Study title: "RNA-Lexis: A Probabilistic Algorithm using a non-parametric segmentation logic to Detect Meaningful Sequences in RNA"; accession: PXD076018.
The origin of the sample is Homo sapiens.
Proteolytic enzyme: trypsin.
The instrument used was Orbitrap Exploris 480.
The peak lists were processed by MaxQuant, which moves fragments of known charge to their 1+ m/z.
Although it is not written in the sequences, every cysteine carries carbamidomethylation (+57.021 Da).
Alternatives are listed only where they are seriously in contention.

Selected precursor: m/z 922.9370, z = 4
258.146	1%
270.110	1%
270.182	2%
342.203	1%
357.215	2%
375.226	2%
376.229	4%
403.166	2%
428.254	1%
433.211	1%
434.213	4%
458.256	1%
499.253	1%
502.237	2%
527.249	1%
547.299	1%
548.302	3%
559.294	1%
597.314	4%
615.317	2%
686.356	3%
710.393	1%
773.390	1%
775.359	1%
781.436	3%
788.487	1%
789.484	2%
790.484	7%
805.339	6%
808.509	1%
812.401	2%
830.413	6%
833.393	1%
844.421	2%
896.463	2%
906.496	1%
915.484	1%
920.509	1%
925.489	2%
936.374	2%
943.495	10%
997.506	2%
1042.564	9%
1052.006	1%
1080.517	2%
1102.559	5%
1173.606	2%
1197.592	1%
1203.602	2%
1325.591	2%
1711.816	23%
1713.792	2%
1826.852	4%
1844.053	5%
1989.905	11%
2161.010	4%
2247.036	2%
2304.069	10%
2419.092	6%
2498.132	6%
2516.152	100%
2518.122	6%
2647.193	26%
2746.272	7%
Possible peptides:
1) VLECLASGIVMPDGSGIYDPCEKEATDAIGHLDR - secure, 99%
Protein: Interleukin enhancer-binding factor 3 (ILF3, Q12906) | Residues: 275-308 | Protein's organism: Homo sapiens | Observed mass: 3687.719 Da
Matched peaks: 258.146: internal EK, 270.110: internal PDG, 270.182: internal GIV, 342.203: b3, 357.215: internal SGIV, 403.166: internal LEC, 499.253: y9^2+, 502.237: b4, 527.249: internal PDGSGI, 597.314: y5, 615.317: b5, 686.356: b6, 710.393: y6, 773.390: b7, 781.436: y7, 812.401: b8-18, 830.413: b8, 896.463: y8, 925.489: b9-18, 943.495: b9, 997.506: y9, 1042.564: b10, 1052.006: y18^2+, 1080.517: y19^2+, 1173.606: b11, 1197.592: y11, 1711.816: y15, 1826.852: y16, 1989.905: y17, 2247.036: y20, 2304.069: y21, 2419.092: y22, 2498.132: y23-18, 2516.152: y23, 2647.193: y24, 2746.272: y25